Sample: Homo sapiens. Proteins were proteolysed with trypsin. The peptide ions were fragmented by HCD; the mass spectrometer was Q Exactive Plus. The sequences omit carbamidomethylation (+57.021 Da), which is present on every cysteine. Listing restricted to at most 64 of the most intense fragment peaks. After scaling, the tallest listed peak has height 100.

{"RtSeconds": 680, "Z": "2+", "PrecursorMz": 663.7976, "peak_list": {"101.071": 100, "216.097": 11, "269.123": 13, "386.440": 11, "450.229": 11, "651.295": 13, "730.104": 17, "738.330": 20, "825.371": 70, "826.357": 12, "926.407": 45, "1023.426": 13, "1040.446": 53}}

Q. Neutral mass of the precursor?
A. The m/z less the proton mass (1.00728), all multiplied by 2, is 1325.581 Da.

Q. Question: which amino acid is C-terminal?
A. R = arginine.

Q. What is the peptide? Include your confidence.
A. ASQNTSSSNSSTR
Confidence: very high

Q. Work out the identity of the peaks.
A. 101.071 imm Q; 825.371 y8+; 1040.446 y10+; 926.407 y9+; 738.330 y7+; 269.123 b3-H2O+; 651.295 y6+; 1023.426 y10-NH3+; 450.229 y4+; 216.097 internal SQ

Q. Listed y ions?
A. y4, y6, y7, y8, y9 and y10.

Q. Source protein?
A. Zinc finger RNA-binding protein (ZFR, Q96KR1), residues 364 to 376.